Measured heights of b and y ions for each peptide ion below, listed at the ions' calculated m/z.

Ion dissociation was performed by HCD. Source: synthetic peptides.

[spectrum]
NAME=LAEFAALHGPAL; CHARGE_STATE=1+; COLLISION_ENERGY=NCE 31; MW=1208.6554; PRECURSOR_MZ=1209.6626
185.128,3 [b2];
300.192,10 [y3];
314.171,5 [b3];
357.213,13 [y4];
494.272,100 [y5];
532.277,15 [b5];
603.314,54 [b6];
607.356,19 [y6];
678.393,13 [y7];
716.398,22 [b7];
749.430,4 [y8];
853.457,60 [b8];
896.499,7 [y9];
910.478,47 [b9];
1078.568,12 [b11];
1096.579,7 [y11]

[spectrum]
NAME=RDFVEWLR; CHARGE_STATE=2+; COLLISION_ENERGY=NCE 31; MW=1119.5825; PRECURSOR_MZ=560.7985
175.119,100 [y1];
272.135,29 [b2];
474.282,43 [y3];
647.315,57 [b5];
833.394,43 [b6];
849.462,29 [y6];
946.478,43 [b7];
964.489,29 [y7]

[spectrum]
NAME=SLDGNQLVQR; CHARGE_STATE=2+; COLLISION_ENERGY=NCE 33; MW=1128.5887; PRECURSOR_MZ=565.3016
175.119,16 [y1];
201.123,26 [b2];
303.178,22 [y2];
316.150,6 [b3];
402.246,27 [y3];
487.215,2 [b5];
515.330,22 [y4];
643.389,19 [y5];
728.357,1 [b7];
757.432,11 [y6];
814.453,42 [y7];
827.426,1 [b8];
929.480,100 [y8]

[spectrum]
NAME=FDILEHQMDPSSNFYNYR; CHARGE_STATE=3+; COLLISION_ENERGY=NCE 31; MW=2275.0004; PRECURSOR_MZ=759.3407
175.119,26 [y1];
263.103,58 [b2];
338.182,14 [y2];
376.187,20 [b3];
452.225,36 [y3];
565.253,11 [b9++];
574.262,27 [y9++];
615.289,100 [y4];
762.357,66 [y5];
829.854,5 [y13++];
876.400,54 [y6];
883.431,21 [b7];
963.432,56 [y7];
1050.464,42 [y8];
1051.452,32 [b17++];
1129.498,59 [b9];
1147.517,66 [y9];
1262.544,4 [y10]

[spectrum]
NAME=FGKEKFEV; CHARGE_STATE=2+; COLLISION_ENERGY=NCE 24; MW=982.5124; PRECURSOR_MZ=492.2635
118.086,15 [y1];
205.097,10 [b2];
247.129,5 [y2];
333.192,6 [b3];
369.203,3 [b6++];
390.219,30 [y6++];
394.197,5 [y3];
418.729,45 [y7++];
433.724,100 [b7++];
462.235,10 [b4];
522.292,9 [y4];
590.330,10 [b5];
651.335,24 [y5];
737.398,19 [b6];
779.430,19 [y6];
836.451,30 [y7];
866.441,21 [b7]

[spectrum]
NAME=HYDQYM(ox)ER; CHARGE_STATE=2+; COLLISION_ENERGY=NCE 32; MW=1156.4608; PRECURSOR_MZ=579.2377
175.119,25 [y1];
301.130,100 [b2];
304.162,5 [y2];
416.156,20 [b3];
451.197,5 [y3];
510.708,4 [y7++];
544.215,7 [b4];
614.260,7 [y4];
707.278,9 [b5];
742.319,32 [y5];
857.346,89 [y6];
983.356,5 [b7];
1020.409,80 [y7]

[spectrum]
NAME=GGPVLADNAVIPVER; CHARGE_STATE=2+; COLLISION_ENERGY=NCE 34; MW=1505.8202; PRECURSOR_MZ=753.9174
175.119,17 [y1];
212.103,40 [b3];
304.162,4 [y2];
311.171,37 [b4];
403.230,2 [y3];
424.255,16 [b5];
495.293,8 [b6];
500.283,100 [y4];
610.320,3 [b7];
613.367,28 [y5];
696.896,2 [y13++];
712.435,24 [y6];
783.472,17 [y7];
795.400,3 [b9];
894.468,2 [b10];
897.515,31 [y8];
1012.542,40 [y9];
1083.579,73 [y10];
1196.663,38 [y11];
1295.732,4 [y12]

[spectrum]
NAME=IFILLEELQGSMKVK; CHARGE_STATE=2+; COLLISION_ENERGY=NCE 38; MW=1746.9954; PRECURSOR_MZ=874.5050
147.113,9 [y1];
246.181,5 [y2];
261.160,100 [b2];
374.244,40 [b3];
487.328,9 [b4];
505.317,7 [y4];
592.349,5 [y5];
649.370,18 [y6];
777.429,5 [y7];
858.497,2 [b7];
890.513,11 [y8];
1019.555,11 [y9];
1148.598,20 [y10];
1261.682,16 [y11];
1374.766,14 [y12];
1487.850,4 [y13]

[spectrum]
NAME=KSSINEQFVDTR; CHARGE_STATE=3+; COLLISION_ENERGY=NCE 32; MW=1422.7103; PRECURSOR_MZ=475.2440
175.119,21 [y1];
216.134,9 [b2];
245.635,6 [y4++];
265.650,3 [b5++];
276.167,100 [y2];
303.166,8 [b3];
319.169,3 [y5++];
330.172,11 [b6++];
391.194,97 [y3];
394.201,2 [b7++];
416.250,22 [b4];
490.262,100 [y4];
530.293,20 [b5];
637.330,99 [y5];
659.336,18 [b6];
765.389,9 [y6];
787.394,19 [b7];
894.432,3 [y7];
934.463,5 [b8]

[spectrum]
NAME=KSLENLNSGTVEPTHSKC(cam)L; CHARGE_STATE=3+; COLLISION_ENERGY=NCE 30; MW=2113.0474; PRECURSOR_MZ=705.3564
132.102,3 [y1];
216.134,8 [b2];
292.133,30 [y2];
322.663,10 [y5++];
329.218,4 [b3];
373.187,3 [y6++];
400.219,3 [b7++];
420.228,8 [y3];
421.713,58 [y7++];
443.735,9 [b8++];
458.261,9 [b4];
472.246,3 [b9++];
486.234,6 [y8++];
507.260,17 [y4];
522.770,14 [b10++];
535.769,6 [y9++];
572.304,10 [b5];
586.292,3 [y10++];
614.803,3 [y11++];
636.825,2 [b12++];
644.318,25 [y5];
658.319,4 [y12++];
685.388,18 [b6];
715.341,3 [y13++];
745.366,11 [y6];
771.883,2 [y14++];
799.431,15 [b7];
804.405,3 [b15++];
828.904,4 [y15++];
842.419,100 [y7];
847.921,2 [b16++];
886.463,7 [b8];
893.425,2 [y16++];
911.968,10 [b17++];
943.484,16 [b9];
949.967,2 [y17++];
971.461,24 [y8];
993.483,6 [y18++];
1044.532,34 [b10];
1070.530,12 [y9];
1143.600,14 [b11];
1171.578,4 [y10];
1228.599,5 [y11];
1272.643,10 [b12];
1315.631,3 [y12];
1429.674,2 [y13]

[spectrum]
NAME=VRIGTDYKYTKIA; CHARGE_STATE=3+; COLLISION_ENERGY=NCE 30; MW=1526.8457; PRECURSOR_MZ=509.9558
203.139,14 [y2];
256.177,4 [b2];
298.176,1 [y5++];
321.682,3 [b6++];
331.234,5 [y3];
362.224,9 [y6++];
426.282,2 [b4];
432.282,7 [y4];
443.755,50 [y7++];
467.261,2 [b8++];
527.330,3 [b5];
548.793,7 [b9++];
595.345,24 [y5];
599.317,11 [b10++];
636.845,1 [y11++];
642.357,100 [b6];
663.364,55 [b11++];
719.906,4 [b12++];
723.440,5 [y6];
805.420,18 [b7];
933.515,6 [b8];
1096.579,3 [b9];
1197.626,2 [b10]

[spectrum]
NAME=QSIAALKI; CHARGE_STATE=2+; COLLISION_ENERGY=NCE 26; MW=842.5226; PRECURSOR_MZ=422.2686
132.102,60 [y1];
216.098,18 [b2];
260.197,56 [y2];
314.723,9 [y6++];
329.182,9 [b3];
356.721,18 [b7++];
373.281,28 [y3];
444.318,47 [y4];
515.355,100 [y5];
628.439,24 [y6];
712.435,12 [b7];
715.471,19 [y7]

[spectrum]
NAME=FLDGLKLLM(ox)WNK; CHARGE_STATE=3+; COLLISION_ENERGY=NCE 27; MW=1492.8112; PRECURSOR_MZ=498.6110
147.113,2 [y1];
261.160,13 [b2];
376.187,2 [b3];
447.235,3 [y3];
474.770,5 [y7++];
531.312,2 [y8++];
559.823,20 [y9++];
594.270,4 [y4];
617.339,100 [b10++];
673.879,26 [y11++];
674.387,19 [b6];
707.354,4 [y5];
820.439,5 [y6];
948.534,2 [y7]

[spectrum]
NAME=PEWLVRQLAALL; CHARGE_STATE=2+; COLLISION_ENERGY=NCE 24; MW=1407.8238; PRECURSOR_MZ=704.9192
132.102,3 [y1];
227.103,13 [b2];
245.186,22 [y2];
316.223,4 [y3];
387.260,5 [y4];
413.182,7 [b3];
455.251,4 [b7++];
511.793,10 [b8++];
526.266,8 [b4];
547.311,35 [b9++];
582.830,100 [b10++];
639.372,30 [b11++];
781.436,3 [b6];
784.504,6 [y7];
883.572,6 [y8];
909.494,3 [b7];
996.656,4 [y9];
1022.578,9 [b8];
1093.615,12 [b9];
1164.652,31 [b10];
1182.736,9 [y10];
1277.736,4 [b11];
1311.778,1 [y11]